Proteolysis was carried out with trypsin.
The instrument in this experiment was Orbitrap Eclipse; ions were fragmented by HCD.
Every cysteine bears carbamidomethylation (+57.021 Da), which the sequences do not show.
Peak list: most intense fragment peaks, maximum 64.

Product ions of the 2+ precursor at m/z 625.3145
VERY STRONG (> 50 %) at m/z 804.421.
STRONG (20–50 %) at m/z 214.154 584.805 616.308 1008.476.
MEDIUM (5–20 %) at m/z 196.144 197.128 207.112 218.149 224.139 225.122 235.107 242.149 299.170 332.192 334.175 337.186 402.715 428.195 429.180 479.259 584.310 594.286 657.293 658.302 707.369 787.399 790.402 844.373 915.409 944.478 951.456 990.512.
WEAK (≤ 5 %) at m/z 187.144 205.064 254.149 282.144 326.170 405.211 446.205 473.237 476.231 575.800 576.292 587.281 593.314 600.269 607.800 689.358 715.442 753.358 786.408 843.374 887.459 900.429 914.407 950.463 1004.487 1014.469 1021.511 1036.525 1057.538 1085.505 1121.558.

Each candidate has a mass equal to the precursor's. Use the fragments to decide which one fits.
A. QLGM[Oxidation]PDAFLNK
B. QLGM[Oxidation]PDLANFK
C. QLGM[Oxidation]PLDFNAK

(C)

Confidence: confident, 99%
Peak identities:
* 218.149 = y2
* 332.192 = y3
* 479.259 = y4
* 594.286 = y5
* 707.369 = y6
* 804.421 = y7
* 402.715 = y7++
* 951.456 = y8
* 476.231 = y8++
* 1008.476 = y9
* 1121.558 = y10
* 242.149 = b2
* 299.170 = b3
* 446.205 = b4
* 689.358 = y6-H2O
* 786.408 = y7-H2O
* 787.399 = y7-NH3
* 887.459 = y8-CH4SO
* 944.478 = y9-CH4SO
* 224.139 = b2-H2O
* 225.122 = b2-NH3
* 282.144 = b3-NH3
* 428.195 = b4-H2O
* 429.180 = b4-NH3
* 753.358 = b7-H2O
* 900.429 = b8-H2O
* 1014.469 = b9-H2O
* 1085.505 = b10-H2O
* 214.154 = a2
* 593.314 = p-CH4SO++
* 616.308 = p-H2O++
* 205.064 = GM[Oxidation] internal
* 326.170 = PLD internal
* 473.237 = PLDF internal
* 587.281 = PLDFN internal